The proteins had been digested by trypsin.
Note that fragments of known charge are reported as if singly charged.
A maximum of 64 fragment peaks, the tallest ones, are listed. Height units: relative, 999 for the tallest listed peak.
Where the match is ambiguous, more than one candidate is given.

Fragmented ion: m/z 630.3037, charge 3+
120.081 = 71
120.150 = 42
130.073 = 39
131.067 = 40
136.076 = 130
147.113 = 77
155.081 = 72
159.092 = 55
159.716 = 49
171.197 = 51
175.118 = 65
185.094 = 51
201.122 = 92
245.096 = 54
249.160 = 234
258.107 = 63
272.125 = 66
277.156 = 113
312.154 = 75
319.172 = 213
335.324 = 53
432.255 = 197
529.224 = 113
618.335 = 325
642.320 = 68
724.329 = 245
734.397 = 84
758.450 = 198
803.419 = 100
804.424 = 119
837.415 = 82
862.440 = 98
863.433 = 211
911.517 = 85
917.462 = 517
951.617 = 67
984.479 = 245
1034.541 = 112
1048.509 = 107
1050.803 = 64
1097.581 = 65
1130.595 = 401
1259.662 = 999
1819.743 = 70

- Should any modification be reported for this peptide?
  Modifications to report: none.

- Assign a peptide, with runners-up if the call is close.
  ADAEAAIQAMNGQWLGSR, probability 99%

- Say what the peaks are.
  175.118 is y1+; 319.172 is y3+; 432.255 is y4+; 618.335 is y5+; 803.419 is y7+; 917.462 is y8+; 1048.509 is y9+; 258.107 is b3+; 529.224 is b6+; 642.320 is b7+; 272.125 is int. AEA; 159.092 is imm W